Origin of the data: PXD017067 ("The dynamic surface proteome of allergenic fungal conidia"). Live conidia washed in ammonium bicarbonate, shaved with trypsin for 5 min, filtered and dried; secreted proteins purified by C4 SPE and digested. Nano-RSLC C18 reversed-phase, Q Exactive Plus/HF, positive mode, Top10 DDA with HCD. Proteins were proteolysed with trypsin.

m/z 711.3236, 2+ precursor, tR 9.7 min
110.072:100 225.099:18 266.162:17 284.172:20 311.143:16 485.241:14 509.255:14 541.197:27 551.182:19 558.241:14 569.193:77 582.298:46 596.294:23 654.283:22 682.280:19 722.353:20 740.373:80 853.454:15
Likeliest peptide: DDGGSHIGTPNSHK (high)
Mods: none | Share of listed intensity explained: 92% | Backbone bonds with an ion: 6 of 13 | Measured neutral mass: 1420.633 Da
Explained peaks:
110.072 100 Imm-H
225.099 18 internal SH
266.162 17 y2-H2O
284.172 20 y2
311.143 16 ?
485.241 14 y4
509.255 14 ?
541.197 27 a6
551.182 19 b6-H2O
558.241 14 ?
569.193 77 b6
582.298 46 y5
596.294 23 y12++
654.283 22 a7
682.280 19 b7
722.353 20 y7-H2O
740.373 80 y7
853.454 15 y8